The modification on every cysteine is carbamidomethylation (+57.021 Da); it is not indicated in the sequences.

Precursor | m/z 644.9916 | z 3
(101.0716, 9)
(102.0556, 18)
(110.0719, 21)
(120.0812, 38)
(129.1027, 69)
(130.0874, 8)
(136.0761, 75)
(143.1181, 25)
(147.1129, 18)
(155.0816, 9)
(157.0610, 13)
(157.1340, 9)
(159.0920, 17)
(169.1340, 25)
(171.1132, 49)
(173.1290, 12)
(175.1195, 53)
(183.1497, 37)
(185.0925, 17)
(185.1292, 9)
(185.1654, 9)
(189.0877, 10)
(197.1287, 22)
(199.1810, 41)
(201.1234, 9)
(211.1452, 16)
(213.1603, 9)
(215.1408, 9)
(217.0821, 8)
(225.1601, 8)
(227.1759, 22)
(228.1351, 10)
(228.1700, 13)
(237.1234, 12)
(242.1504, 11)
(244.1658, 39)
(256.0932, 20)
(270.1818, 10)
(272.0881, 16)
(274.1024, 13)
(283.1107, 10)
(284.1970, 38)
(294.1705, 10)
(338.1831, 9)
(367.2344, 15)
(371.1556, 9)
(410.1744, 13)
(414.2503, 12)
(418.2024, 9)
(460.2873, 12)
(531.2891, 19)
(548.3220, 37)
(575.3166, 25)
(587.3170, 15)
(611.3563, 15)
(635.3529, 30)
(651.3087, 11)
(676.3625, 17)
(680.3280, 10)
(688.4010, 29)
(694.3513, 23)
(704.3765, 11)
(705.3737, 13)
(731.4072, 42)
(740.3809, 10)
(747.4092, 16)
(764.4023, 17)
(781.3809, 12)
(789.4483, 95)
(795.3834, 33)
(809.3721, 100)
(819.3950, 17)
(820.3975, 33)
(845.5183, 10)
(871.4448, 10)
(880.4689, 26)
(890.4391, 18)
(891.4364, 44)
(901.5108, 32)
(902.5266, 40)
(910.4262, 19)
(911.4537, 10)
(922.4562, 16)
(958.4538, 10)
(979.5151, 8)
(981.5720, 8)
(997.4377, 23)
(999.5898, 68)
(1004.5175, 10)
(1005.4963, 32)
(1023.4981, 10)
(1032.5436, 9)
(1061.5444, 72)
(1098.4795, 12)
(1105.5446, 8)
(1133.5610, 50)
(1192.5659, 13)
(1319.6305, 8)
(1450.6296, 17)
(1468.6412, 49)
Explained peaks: imm. E at 102.06, imm. H at 110.07, imm. F at 120.08, y1-H2O at 129.10, y1-NH3 at 130.09, imm. Y at 136.08, y1 at 147.11, y2 at 244.17, b2 at 294.17, y6 at 676.36, b6 at 680.33, y7 at 747.41, a7 at 781.38, b7 at 809.37, y15++ at 820.40, b8 at 922.46, b9-H2O at 1005.50, b9 at 1023.50
ID: RHPTMGEITYAGDFIPK (0.99)
Mods: none | Chemical formula: C87H133N23O25S | Theoretical neutral mass: 1931.9564 Da | Explained intensity: 24% | Cleavages seen: 9 of 16 | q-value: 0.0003 | Precursor neutral mass: 1931.953 Da | Residues whose order the peaks leave open: R1-H2, P3-G6, G12-I15

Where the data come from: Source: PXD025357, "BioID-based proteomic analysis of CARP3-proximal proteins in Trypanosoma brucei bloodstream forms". The biological source of the sample is Trypanosoma brucei. The digesting enzyme was trypsin. Note that the instrument was Q Exactive. Charge deconvolution was applied to those fragments whose charge was readable.